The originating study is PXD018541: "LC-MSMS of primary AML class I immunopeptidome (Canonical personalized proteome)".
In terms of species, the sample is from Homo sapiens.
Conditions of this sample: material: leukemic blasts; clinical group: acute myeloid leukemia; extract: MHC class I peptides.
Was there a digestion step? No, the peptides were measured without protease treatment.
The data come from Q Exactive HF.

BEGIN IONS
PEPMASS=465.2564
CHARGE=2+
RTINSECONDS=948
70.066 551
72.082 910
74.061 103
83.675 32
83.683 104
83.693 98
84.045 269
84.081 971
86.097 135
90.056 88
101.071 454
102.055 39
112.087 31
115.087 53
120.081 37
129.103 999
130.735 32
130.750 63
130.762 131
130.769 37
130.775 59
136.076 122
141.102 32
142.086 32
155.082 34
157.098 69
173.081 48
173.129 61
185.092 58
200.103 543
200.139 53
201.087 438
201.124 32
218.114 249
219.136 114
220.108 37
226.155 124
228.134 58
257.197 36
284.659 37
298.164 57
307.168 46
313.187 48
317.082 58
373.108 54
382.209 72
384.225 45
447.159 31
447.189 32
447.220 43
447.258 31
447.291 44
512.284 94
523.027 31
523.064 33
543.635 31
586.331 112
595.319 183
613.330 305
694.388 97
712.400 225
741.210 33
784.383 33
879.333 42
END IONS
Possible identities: {"SPKAQTVQA": 0.99}
Formula: C39H68N12O14
Calculated monoisotopic mass: 928.4978 Da
Backbone bonds with an ion: 7 of 8
Protein match: PHD and RING finger domain-containing protein 1 (PHRF1, Q9P1Y6)
Location: 867-875
Order not fixed by the main ion series: S1-P2
Annotation: 84.08 (imm K-NH3), 72.08 (imm V), 70.07 (imm P), 200.10 (y2-H2O), 101.07 (imm Q), 201.09 (y2-NH3), 613.33 (b6), 84.05 (imm Q-NH3), 218.11 (y2), 712.40 (b7), 595.32 (b6-H2O), 74.06 (imm T), 694.39 (b7-H2O), 512.28 (b5), 90.06 (y1), 157.10 (a2), 185.09 (b2), 298.16 (b6-H2O++), 313.19 (b3), 307.17 (b6++), 384.23 (b4)